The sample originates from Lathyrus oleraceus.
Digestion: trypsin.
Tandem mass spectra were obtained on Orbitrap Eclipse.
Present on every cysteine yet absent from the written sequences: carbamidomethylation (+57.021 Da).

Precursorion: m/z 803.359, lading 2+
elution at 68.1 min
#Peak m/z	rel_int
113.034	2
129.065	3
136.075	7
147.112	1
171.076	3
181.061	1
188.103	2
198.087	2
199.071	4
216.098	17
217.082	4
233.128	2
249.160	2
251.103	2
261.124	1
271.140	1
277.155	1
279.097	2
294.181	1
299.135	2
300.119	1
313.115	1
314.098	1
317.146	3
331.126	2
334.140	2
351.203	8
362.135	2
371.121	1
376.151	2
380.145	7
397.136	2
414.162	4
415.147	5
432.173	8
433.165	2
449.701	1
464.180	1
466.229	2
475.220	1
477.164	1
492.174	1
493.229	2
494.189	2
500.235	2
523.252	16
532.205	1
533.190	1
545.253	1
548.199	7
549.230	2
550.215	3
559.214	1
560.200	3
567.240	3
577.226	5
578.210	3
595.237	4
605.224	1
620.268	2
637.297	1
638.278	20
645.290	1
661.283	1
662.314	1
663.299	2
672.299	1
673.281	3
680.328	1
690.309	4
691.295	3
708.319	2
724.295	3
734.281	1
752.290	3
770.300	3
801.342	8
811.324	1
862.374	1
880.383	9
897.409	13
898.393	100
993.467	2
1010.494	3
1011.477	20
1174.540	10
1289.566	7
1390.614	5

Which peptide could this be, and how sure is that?
TNTDYLPYN(deam)GDGFK (confidence 98%)

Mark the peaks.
{"Y immonium": 136.075, "y1": 147.112, "a2": 188.103, "b2-18": 198.087, "b2-17": 199.071, "b2": 216.098, "int. TD": 217.082, "int. PY-28": 233.128, "int. DY-28": 251.103, "int. PY": 261.124, "y2-17": 277.155, "int. DY": 279.097, "y2": 294.181, "b3-18": 299.135, "b3-17": 300.119, "int. NTD-18": 313.115, "b3": 317.146, "int. NTD": 331.126, "y3": 351.203, "int. TDY-18": 362.135, "int. PYN(deam)": 376.151, "int. TDY": 380.145, "b4-18": 414.162, "b4-17": 415.147, "b4": 432.173, "y8^2": 449.701, "y4": 466.229, "int. TDYL": 493.229, "int. NTDY": 494.189, "y5": 523.252, "int. PYN(deam)GD": 548.199, "a5": 567.240, "b5-18": 577.226, "b5-17": 578.210, "b5": 595.237, "int. PYN(deam)GDG": 605.224, "y6-18": 620.268, "y6": 638.278, "y11^2": 645.290, "a6": 680.328, "b6-18": 690.309, "b6-17": 691.295, "b6": 708.319, "y7": 801.342, "y8-18": 880.383, "y8": 898.393, "y9-18": 993.467, "y9": 1011.477, "y10": 1174.540, "y11": 1289.566, "y12": 1390.614}